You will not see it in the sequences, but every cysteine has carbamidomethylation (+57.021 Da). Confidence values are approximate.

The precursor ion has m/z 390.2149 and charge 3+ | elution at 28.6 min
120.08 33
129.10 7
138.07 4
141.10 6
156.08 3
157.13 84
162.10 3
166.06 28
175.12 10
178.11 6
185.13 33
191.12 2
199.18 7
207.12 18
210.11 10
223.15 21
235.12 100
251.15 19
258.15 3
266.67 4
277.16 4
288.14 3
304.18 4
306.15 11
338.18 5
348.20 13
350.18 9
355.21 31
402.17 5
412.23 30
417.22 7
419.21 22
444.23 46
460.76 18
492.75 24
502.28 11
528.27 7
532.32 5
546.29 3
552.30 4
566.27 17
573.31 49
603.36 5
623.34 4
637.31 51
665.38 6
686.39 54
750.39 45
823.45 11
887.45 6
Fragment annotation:
- 120.08: immonium F
- 157.13: a2
- 175.12: y1
- 178.11: y3-CH4SO++
- 185.13: b2
- 207.12: int(PH-CO)
- 210.11: y3++
- 223.15: int(HI-CO)
- 235.12: int(PH)
- 251.15: int(HI)
- 258.15: y2-CH4SO
- 266.67: b5++
- 306.15: int(APH)
- 348.20: int(PHI)
- 355.21: y3-CH4SO
- 402.17: y3-NH3
- 412.23: y7-CH4SO++
- 419.21: y3
- 444.23: y7++
- 460.76: y8-CH4SO++
- 492.75: y8++
- 502.28: y4-CH4SO
- 528.27: y9++
- 532.32: b5
- 566.27: y4
- 573.31: y5-CH4SO
- 603.36: b6
- 637.31: y5
- 686.39: y6-CH4SO
- 750.39: y6
- 823.45: y7-CH4SO
- 887.45: y7
Putative IDs:
1. LAPHIAFPM(ox)R, very strong
Elemental formula: C54H85N15O12S; Calculated monoisotopic mass: 1167.6223 Da; Precursor mass error: +0.5 ppm; Neutral mass: 1167.623 Da; Stretches of unproven order: P8-M9

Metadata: The proteins had been digested by trypsin. Data were collected with HCD fragmentation on Orbitrap Exploris 480.